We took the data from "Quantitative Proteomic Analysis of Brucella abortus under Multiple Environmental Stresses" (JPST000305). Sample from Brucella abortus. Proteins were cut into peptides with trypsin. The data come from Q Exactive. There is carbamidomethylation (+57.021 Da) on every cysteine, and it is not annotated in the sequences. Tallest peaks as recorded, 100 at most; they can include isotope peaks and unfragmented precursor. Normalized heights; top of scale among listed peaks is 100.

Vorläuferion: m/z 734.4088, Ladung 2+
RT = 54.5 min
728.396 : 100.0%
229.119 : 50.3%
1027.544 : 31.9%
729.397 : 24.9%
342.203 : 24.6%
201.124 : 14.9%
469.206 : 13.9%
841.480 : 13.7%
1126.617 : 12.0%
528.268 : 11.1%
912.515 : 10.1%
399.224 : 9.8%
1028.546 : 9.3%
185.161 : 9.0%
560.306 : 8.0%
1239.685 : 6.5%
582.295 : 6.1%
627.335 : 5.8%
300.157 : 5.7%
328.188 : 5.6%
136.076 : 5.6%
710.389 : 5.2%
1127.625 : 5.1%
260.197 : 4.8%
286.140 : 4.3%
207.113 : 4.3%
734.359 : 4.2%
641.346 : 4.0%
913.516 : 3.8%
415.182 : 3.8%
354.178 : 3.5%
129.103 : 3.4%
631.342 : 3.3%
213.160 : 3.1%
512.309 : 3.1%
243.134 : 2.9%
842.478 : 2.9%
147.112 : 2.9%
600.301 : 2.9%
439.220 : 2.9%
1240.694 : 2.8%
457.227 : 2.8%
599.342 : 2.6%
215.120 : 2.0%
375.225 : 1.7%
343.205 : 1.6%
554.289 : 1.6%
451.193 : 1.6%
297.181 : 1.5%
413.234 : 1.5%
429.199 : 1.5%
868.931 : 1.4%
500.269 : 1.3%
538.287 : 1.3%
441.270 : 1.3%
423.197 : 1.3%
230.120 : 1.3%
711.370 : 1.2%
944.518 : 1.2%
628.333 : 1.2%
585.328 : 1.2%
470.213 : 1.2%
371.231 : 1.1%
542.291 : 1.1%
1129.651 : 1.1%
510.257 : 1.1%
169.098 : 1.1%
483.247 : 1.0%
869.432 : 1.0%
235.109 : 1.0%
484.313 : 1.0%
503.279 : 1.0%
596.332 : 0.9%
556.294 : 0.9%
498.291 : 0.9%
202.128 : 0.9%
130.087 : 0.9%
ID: VELVDAIPAGQDLK
Est. probability: 0.99
Elemental formula: C65H110N16O22
Theoretical neutral mass: 1466.7981 Da
Precursor error: +3.4 ppm
Intensity explained: 82%
Bond coverage: 12 of 13
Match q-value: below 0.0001
Source protein: Threonine--tRNA ligase (thrS, Q57D65)
Location: 160-173
Protein's organism: Brucella abortus
Neutral mass: 1466.803 Da
Ions assigned:
728.396 → y7
229.119 → b2
1027.544 → y10
729.397 → y7 13C
342.203 → b3
201.124 → a2
469.206 → int(PAGQD)
841.480 → y8
1126.617 → y11
912.515 → y9
399.224 → int(LVDA)
1028.546 → y10 13C
560.306 → y5
627.335 → b6
300.157 → int(DAI)
328.188 → int(LVD)
710.389 → y7-H2O
1127.625 → y11 13C
260.197 → y2
286.140 → int(VDA)
913.516 → y9 13C
354.178 → int(PAGQ)
129.103 → y1-H2O
631.342 → y6
213.160 → int(LV)
243.134 → int(EL)
842.478 → y8 13C
147.112 → y1
457.227 → int(ELVD)
599.342 → a6
375.225 → y3
343.205 → b3 13C
538.287 → b5-H2O
441.270 → b4
230.120 → b2 13C
711.370 → y7-NH3
628.333 → b6 13C
470.213 → int(PAGQD) 13C
542.291 → y5-H2O
169.098 → int(PA)
503.279 → y4
556.294 → b5
202.128 → a2 13C
130.087 → y1-NH3